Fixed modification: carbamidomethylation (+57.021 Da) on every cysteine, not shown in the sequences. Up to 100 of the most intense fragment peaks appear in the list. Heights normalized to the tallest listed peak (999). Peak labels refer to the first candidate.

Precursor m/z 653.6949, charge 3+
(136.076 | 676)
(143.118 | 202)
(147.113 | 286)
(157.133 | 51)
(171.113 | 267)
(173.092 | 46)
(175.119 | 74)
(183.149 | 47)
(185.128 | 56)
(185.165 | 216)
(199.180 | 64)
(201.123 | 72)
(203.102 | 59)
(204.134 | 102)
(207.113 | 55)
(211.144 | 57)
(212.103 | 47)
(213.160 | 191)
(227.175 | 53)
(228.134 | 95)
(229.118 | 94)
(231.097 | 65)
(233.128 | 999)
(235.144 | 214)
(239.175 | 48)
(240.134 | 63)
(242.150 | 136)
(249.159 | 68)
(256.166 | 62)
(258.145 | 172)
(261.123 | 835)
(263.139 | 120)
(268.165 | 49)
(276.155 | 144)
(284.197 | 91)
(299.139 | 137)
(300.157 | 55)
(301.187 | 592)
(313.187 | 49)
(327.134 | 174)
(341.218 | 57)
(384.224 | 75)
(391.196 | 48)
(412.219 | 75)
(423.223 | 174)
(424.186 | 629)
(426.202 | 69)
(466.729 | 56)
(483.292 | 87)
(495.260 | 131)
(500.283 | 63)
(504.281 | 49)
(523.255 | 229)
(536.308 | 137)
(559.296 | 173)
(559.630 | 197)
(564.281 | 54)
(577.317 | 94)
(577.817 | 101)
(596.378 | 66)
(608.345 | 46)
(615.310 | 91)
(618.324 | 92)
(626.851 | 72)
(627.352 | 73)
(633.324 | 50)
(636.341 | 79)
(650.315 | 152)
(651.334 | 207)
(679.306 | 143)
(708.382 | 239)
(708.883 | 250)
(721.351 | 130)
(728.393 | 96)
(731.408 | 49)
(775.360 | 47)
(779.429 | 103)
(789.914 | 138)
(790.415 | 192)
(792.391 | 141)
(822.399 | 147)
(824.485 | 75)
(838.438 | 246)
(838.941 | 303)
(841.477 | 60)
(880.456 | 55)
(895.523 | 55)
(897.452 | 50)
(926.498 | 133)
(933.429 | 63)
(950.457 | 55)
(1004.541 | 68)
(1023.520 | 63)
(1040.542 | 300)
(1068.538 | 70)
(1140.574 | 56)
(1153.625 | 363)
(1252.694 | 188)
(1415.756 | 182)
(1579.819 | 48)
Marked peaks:
147.113  y1+ +K
276.155  y2+ +E
423.223  y3+ +F
536.308  y4+ +I
651.334  y5+ +D
779.429  y6+ +K
926.498  y7+ +F
1040.542  y8+ +N
1153.625  y9+ +L
577.317  y9++
1252.694  y10+ +V
626.851  y10++
1415.756  y11+ +Y
708.382  y11++
789.914  y12++ +Y
838.438  y13++ +P
559.296  y13+++
171.113  b2+ +LG
284.197  b3+ +I
258.145  y2-H2O+
633.324  y5-H2O+
1023.520  y8-NH3+
143.118  a2+
268.165  int GIP
391.196  int FKD
424.186  int PYY
426.202  int YYV
504.281  int FKDI
523.255  int PYYV
636.341  int PYYVL
136.076  imm(Y)
559.630  y13+++ isotope
577.817  y9++ isotope
627.352  y10++ isotope
708.883  y11++ isotope
790.415  y12++ isotope
838.941  y13++ isotope
Top candidate: LGIPYYVLNFKDIFEK
How sure: almost certain
PTMs: none | Monoisotopic mass: 1958.0553 Da | Mass error: +3.8 ppm | Intensity explained: 48% | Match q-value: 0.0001 | Protein: tRNA-specific 2-thiouridylase MnmA (mnmA, A3DDC8) | Location: 68-83 | Protein's organism: Acetivibrio thermocellus | Residues whose order the peaks leave open: L1-G2

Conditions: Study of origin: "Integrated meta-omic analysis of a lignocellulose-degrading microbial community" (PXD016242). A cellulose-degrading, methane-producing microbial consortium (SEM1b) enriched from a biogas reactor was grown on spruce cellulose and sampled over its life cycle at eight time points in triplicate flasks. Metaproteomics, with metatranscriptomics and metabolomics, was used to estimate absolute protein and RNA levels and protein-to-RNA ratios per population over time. Conditions of this sample: organism: SEM1b microbial consortium (Ruminiclostridium thermocellum, Coprothermobacter proteolyticus, Methanothermobacter thermautotrophicus and others); material: cells from culture; medium: spruce cellulose medium; time: 23 h. The peptides result from digestion with trypsin. Which instrument and fragmentation? Q Exactive and HCD.